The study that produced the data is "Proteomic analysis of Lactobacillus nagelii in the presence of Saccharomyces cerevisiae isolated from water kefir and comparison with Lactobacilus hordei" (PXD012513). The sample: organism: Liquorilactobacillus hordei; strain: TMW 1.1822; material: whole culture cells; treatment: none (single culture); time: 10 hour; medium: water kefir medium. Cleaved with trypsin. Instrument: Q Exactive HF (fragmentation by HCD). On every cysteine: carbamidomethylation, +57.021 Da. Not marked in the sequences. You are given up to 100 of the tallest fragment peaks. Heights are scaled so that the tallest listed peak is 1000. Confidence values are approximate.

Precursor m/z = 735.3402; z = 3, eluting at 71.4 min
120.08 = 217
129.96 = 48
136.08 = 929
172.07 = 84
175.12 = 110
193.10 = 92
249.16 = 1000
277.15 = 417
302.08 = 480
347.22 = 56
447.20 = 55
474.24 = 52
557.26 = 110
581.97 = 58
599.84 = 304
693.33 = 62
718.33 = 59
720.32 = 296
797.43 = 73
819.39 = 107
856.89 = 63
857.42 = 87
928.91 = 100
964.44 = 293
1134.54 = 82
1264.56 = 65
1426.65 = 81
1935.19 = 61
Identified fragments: y1 +R 175.12 | y4 +HNM 557.26 | y5 +Y 720.32 | y6 +V 819.39 | y9 +SEV 1134.54 | y11 +YE 1426.65 | y14^2 +SAQ 856.89 | y16^2 +GS 928.91 | y17^2 +A 964.44 | b2 +YL 277.15 | b5-18 474.24 | a2 249.16 | Imm-Y 136.08
Assignment: YLAGSSAQYESEVVYHNMR, probability 99%
PTMs: none | Molecular formula: C96H142N26O32S | Monoisotopic mass: 2203.0004 Da | Mass error: -0.7 ppm | Explained intensity: 67% | Bond coverage: 9 of 18 | Order not shown by the fragments: Y1-L2, G4-S5, S6-Q8, Y9-E10, S11-V13, H16-M18